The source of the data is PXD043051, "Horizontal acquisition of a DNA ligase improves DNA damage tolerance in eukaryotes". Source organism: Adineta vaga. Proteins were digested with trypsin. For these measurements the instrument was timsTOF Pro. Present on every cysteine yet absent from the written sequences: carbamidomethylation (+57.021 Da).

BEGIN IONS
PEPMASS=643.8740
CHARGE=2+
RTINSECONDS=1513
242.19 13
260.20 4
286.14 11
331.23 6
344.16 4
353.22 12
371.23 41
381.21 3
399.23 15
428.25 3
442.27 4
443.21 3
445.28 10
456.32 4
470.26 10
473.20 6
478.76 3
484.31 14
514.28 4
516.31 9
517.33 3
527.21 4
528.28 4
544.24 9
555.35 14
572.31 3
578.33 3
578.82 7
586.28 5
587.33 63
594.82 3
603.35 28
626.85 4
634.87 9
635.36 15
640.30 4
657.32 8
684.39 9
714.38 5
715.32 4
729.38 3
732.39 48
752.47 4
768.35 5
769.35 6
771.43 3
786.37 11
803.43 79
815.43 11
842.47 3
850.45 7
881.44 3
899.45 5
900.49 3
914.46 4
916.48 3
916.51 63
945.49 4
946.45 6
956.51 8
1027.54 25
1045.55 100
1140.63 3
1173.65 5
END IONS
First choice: LKELAESANAIK 99%
Monoisotopic mass: 1285.7242 Da
Precursor error: +7.2 ppm
Share of listed intensity explained: 77%
Precursor neutral mass: 1285.733 Da
Stretches of unproven order: none
Explained peaks: 260.20 -> y2; 331.23 -> y3; 445.28 -> y4; 516.31 -> y5; 603.35 -> y6; 732.39 -> y7; 803.43 -> y8; 916.51 -> y9; 1045.55 -> y10; 1173.65 -> y11; 587.33 -> y11++; 242.19 -> b2; 371.23 -> b3; 484.31 -> b4; 555.35 -> b5; 684.39 -> b6; 771.43 -> b7; 842.47 -> b8; 956.51 -> b9; 478.76 -> b9++; 1027.54 -> b10; 514.28 -> b10++; 1140.63 -> b11; 428.25 -> y4-NH3; 714.38 -> y7-H2O; 578.82 -> y11-NH3++; 353.22 -> b3-H2O; 456.32 -> a4; 634.87 -> precursor-H2O++; 344.16 -> int SANA; 442.27 -> int KELA; 443.21 -> int ELAE